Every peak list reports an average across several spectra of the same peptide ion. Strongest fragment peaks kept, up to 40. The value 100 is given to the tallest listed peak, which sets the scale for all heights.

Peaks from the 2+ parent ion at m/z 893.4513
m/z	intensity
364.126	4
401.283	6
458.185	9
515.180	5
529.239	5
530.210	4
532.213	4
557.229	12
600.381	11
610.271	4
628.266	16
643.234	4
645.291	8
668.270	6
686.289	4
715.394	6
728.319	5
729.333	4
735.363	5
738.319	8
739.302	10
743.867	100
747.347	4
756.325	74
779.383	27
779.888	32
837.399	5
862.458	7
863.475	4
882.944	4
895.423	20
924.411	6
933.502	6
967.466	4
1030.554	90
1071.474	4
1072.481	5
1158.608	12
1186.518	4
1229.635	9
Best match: LDAPC(+57.02)AQPAFDGAALLR (secure)
Modified residues: carbamidomethylation on C5; Elemental formula: C78H124N22O24S; Calculated mass: 1784.8880 Da; Matched intensity: 82%; Backbone bonds with an ion: 10 of 16
Identified fragments:
y3+	401.283
a5+	529.239
b5+	557.229
y6+	600.381
b6+	628.266
y7+	715.394
a7+	728.319
y14-NH3++	735.363
b7-H2O+	738.319
b7-NH3+	739.302
y14++	743.867
b7+	756.325
y15++	779.383
y15++ isotope	779.888
y8+	862.458
y8+ isotope	863.475
b9+	924.411
y9+	933.502
y10+	1030.554
b10+	1071.474
b10+ isotope	1072.481
y11+	1158.608
y12+	1229.635

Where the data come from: Origin (species): Zea mays. The fragmentation method was CID.